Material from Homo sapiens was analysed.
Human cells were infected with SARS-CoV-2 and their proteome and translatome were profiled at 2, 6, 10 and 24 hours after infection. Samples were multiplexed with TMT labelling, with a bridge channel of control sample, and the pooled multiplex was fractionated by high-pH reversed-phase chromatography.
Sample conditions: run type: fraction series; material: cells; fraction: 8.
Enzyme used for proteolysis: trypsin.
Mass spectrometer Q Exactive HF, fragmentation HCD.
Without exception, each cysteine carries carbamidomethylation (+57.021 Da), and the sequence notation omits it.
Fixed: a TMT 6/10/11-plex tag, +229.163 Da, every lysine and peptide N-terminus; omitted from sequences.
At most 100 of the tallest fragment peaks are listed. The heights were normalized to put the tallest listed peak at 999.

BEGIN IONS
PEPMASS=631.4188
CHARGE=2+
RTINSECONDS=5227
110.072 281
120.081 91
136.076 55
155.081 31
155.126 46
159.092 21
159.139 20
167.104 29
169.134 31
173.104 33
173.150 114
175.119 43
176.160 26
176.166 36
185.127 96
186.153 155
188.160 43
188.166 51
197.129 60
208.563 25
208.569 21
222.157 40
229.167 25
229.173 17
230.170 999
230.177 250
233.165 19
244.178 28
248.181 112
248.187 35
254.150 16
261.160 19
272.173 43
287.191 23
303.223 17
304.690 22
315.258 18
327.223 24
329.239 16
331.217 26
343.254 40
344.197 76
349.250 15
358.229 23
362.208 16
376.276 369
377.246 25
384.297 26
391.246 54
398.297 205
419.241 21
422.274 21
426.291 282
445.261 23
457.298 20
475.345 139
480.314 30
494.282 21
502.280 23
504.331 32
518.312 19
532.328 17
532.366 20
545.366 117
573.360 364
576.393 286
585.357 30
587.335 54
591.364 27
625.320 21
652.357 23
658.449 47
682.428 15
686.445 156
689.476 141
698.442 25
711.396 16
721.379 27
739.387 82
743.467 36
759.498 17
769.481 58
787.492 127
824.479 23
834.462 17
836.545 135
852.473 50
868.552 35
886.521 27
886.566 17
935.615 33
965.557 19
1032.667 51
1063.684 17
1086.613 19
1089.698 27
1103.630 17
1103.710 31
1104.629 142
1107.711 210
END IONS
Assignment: PVFITVK
Chance of being right: 99%
Mass error: +1.5 ppm; Explained intensity: 52%; Cleavages seen: 6 of 6; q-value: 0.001; Protein: Prostaglandin F2 receptor negative regulator (PTGFRN, Q9P2B2); Protein positions: 816-822; Precursor neutral mass: 1260.823 Da; Order not fixed by the main ion series: none
Fragment assignments:
120.081	imm. F
230.170	tag ion
327.223	b1
344.197	int FIT-H2O
362.208	int FIT
376.276	y1
398.297	a2
426.291	b2
475.345	y2
545.366	a3
573.360	b3
576.393	y3
658.449	a4
686.445	b4
689.476	y4
759.498	a5
769.481	b5-H2O
787.492	b5
836.545	y5
868.552	b6-H2O
886.566	b6
935.615	y6